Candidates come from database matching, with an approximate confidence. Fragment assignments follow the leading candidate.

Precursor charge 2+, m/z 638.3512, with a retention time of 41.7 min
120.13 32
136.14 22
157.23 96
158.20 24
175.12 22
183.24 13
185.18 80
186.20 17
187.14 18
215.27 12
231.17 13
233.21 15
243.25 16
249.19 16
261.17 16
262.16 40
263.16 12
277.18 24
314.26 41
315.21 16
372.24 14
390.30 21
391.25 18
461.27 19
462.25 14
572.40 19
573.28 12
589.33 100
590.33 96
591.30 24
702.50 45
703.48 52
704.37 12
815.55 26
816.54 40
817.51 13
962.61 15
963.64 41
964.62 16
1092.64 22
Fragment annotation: 175.12 [y1 +R] | 262.16 [y2 +S] | 391.25 [y3 +E] | 589.33 [y5 +PT] | 702.50 [y6 +L] | 815.55 [y7 +L] | 962.61 [y8 +F] | 185.18 [b2 +AL] | 314.26 [b3 +E] | 461.27 [b4 +F] | 572.40 [y5-NH3] | 157.23 [a2] | 120.13 [imm. F]
Top candidate: ALEFLLPTESR [99%]
Formula: C58H94N14O18
Theoretical neutral mass: 1274.6871 Da
Protein match: peptidylprolyl isomerase (LOC550701, A0A7M7MQV9)
Protein positions: 206-216
Neutral mass: 1274.688 Da
Order not fixed by the main ion series: A1-L2, P7-T8

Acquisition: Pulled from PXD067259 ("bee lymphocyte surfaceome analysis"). Origin (species): Apis mellifera. Recorded for this sample: material: hemocytes; extract: cell-surface tryptic shaving peptides. The proteins were cleaved with trypsin. The fragmentation method was HCD, and the measurements were made on Orbitrap Exploris 240. MS2 resolution: low (0.5 m/z tolerance).